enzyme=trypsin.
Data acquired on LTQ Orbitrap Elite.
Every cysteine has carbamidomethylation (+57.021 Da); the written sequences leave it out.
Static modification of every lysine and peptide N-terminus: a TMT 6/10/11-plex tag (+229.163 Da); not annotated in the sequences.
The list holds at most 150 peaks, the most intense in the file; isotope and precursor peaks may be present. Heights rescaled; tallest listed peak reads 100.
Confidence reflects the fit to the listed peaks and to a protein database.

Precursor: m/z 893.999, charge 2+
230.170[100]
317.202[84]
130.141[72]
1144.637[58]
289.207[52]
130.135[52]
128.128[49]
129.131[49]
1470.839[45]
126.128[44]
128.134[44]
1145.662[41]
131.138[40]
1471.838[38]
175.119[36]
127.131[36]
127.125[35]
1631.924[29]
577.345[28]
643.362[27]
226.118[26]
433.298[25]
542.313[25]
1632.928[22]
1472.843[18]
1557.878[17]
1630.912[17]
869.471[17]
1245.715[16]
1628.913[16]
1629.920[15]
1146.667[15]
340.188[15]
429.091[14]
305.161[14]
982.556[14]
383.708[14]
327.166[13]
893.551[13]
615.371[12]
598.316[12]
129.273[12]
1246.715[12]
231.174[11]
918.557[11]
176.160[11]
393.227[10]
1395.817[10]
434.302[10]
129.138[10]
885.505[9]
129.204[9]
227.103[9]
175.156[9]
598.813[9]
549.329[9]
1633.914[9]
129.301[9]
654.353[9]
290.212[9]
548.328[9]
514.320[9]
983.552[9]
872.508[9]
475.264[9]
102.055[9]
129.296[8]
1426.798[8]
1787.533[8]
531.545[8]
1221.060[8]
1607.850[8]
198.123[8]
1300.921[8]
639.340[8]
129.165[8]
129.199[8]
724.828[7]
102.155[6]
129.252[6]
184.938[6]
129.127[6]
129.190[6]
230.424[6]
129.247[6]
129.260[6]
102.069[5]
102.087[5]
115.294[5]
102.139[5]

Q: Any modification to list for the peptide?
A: No, nothing to report.

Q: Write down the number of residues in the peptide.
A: It contains 14 residues.

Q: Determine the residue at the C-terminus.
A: Arginine, R.

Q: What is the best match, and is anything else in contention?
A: SPQTPELVEALAFR
Confidence: very strong
Close rivals: none

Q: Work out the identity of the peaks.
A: imm. E at 102.055, tag reporter at 126.128, tag reporter at 127.125, tag reporter at 127.131, tag reporter at 128.128, tag reporter at 128.134, tag reporter at 129.127, tag reporter at 129.131, tag reporter at 129.138, tag reporter at 130.135, tag reporter at 130.141, tag reporter at 131.138, y1 at 175.119, tag ion at 230.170, tag ion isotope at 231.174, a1 at 289.207, a1 isotope at 290.212, y2-NH3 at 305.161, b1 at 317.202, int(PQT) at 327.166, int(PEL) at 340.188, y3 at 393.227, a3 at 514.320, b3 at 542.313, y5 at 577.345, a4 at 615.371, int(PELVEA) at 639.340, b4 at 643.362, b6 at 869.471, b7 at 982.556, b7 isotope at 983.552, y10 at 1144.637

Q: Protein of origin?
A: Family with sequence similarity 120 member A (Fam120a, D4AB03), residues 650 to 663; the same sequence is also encoded elsewhere (other genes: 1).

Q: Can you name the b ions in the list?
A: b1, b3, b4, b6 and b7.

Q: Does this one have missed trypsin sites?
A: There are none.

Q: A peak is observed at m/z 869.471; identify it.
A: For m/z 869.471, the assignment is b6: the first 6 residues (SPQTPE), charge 1+.